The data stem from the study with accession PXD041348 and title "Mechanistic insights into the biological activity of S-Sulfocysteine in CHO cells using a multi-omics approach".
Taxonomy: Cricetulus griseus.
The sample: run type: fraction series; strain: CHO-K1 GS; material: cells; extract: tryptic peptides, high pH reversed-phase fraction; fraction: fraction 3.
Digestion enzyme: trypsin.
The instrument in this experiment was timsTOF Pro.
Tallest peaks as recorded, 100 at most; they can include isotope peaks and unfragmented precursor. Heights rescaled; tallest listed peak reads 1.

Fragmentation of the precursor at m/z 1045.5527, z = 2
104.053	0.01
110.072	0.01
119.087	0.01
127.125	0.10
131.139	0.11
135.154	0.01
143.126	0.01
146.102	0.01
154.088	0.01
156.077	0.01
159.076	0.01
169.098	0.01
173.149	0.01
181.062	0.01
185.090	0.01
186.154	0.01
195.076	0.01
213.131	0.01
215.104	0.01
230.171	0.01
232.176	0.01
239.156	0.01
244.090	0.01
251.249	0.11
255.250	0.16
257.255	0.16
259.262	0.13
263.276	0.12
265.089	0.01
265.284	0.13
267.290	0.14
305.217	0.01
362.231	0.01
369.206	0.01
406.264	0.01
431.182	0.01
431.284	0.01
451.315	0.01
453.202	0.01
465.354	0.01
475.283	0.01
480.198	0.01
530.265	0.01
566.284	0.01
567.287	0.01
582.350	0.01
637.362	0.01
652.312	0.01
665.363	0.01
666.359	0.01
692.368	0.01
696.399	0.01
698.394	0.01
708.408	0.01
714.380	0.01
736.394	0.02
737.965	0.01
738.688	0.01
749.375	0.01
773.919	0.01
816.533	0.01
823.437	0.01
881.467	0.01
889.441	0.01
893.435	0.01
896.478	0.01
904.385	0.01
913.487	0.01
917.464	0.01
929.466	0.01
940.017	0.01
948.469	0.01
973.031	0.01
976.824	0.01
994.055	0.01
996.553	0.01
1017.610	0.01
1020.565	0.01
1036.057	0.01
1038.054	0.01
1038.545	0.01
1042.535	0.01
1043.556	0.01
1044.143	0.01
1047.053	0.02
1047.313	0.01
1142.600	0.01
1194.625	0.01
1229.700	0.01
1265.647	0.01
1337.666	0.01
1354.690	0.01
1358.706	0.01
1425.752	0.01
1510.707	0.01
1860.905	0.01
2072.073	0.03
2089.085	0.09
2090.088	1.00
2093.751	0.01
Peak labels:
451.315  y_1 +K[TMTpro]
582.350  y_2 +M
696.399  y_3 +N
896.478  y_5 +AE
1043.556  y_6 +F
1142.600  y_7 +V
1354.690  y_9 +PD
1425.752  y_10 +A
406.264  b_1 +[TMTpro]-T
566.284  b_2 +C[Carbamidomethyl]
665.363  b_3 +V
736.394  b_4 +A
948.469  b_6 +PD
1194.625  b_8 +VF
1265.647  b_9 +A
1337.666  y_9-NH3
637.362  a_3
708.408  a_4
2090.088  parent
104.053  imm(M)
305.217  cleaved tag
127.125  reporter ion
131.139  reporter ion
135.154  reporter ion
567.287  b_2 isotope
Suggested sequence: [TMTpro]-TC[Carbamidomethyl]VAPDVFAENMK[TMTpro]
Chance of being right: 0.60
Measured neutral mass: 2089.091 Da